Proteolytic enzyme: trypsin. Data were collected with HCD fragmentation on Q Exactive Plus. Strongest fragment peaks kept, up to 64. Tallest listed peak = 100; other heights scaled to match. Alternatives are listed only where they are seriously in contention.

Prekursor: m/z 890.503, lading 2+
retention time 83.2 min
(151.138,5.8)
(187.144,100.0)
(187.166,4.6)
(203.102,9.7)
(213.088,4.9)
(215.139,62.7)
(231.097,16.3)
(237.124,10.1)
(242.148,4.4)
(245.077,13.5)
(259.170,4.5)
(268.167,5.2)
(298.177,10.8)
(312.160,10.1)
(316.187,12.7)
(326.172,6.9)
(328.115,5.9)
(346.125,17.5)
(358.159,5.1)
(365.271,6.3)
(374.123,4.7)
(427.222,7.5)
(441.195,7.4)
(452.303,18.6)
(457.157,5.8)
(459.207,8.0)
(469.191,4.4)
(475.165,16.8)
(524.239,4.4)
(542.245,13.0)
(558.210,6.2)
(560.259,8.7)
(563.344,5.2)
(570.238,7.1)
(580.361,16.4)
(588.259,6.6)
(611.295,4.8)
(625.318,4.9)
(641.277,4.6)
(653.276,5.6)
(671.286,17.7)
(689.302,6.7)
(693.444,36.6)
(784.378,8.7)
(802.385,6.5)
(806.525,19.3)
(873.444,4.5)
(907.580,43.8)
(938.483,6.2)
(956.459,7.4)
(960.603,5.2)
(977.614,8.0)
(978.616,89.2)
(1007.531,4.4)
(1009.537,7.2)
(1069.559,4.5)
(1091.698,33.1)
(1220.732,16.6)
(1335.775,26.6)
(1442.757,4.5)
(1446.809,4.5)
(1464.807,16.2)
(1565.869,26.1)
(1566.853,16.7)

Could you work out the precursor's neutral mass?
The calculation (m/z − 1.00728) × 2 returns 1778.991 Da.

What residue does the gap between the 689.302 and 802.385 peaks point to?
Between the peaks lies a gap of 113.083, matching leucine or isoleucine (L/I), for which the residue mass is 113.084.

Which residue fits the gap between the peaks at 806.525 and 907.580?
gap=101.055; residue=threonine (T); residue mass=101.048

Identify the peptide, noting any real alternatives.
* TLTEDEIATILQSTLK(+4) | 0.99

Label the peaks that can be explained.
a2	187.14
y9	978.62
b2	215.14
y8	907.58
y6	693.44
y10	1091.70
y12	1335.78
y14	1565.87
y7	806.53
y4	452.30
b6-18	671.29
int(TED)	346.13
int(TEDE)	475.17
y11	1220.73
y5	580.36
int(TE)	231.10
y13	1464.81
int(ED)	245.08
b5-18	542.25
b3	316.19
b3-18	298.18
int(TE-28)	203.10
b7-18	784.38
b5	560.26
int(LTED)	459.21
b4-18	427.22
b9-18	956.46
b6	689.30
b7	802.39
y3	365.27
int(TED-18)	328.12
y1	151.14
y9-18	960.60
int(DEI)	358.16
int(TE-18)	213.09
int(EDE)	374.12
y13-18	1446.81

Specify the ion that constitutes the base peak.
m/z 187.144 is due to a2, that is, the first 2 residues (TL), charge 1+, minus CO.

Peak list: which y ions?
y1, y3, y4, y5, y6, y7, y8, y9, y10, y11, y12, y13 and y14.